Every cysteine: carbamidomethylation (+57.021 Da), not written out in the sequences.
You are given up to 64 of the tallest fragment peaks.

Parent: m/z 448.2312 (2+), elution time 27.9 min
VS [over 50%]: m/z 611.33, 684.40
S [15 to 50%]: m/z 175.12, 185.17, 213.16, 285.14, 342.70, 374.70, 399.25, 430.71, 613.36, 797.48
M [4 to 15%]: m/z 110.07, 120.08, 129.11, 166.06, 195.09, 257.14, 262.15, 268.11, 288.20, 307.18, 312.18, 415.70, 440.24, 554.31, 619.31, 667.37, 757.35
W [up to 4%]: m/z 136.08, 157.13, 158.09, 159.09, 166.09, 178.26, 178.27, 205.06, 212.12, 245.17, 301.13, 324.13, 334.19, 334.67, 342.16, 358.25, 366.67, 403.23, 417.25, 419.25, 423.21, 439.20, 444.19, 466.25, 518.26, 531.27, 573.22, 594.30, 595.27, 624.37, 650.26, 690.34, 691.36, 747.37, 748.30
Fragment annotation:
y1+	175.12
y2+	288.20
y3+	417.25
y4+	554.31
y5+	611.33
y6++	374.70
b2+	285.14
b3+	342.16
y1-NH3+	158.09
y5-NH3+	594.30
a2+	257.14
GHE internal	324.13
imm H	110.07
imm F	120.08
Candidate: FHGHELR
Chance of being right: 0.99
Other possibilities: none
Modifications: none
Elemental formula: C40H58N14O10
Calculated monoisotopic mass: 894.4460 Da
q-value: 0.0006
Source protein: Probable transcriptional regulator protein, LacI family (RHE_PE00447, Q2JZY4)
Species: Rhizobium etli
Precursor neutral mass: 894.448 Da
Order not fixed by the main ion series: none

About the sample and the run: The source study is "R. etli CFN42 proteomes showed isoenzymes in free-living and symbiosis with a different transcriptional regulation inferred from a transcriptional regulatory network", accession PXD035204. The sample derives from Rhizobium etli CFN 42. Conditions of this sample: strain: CFN42; material: free-living cells; setting: free-living culture; time: 6 h growth; medium: minimal medium with ammonium chloride and succinate. For digestion, trypsin was used. Instrument used: LTQ. Fragmentation used: HCD.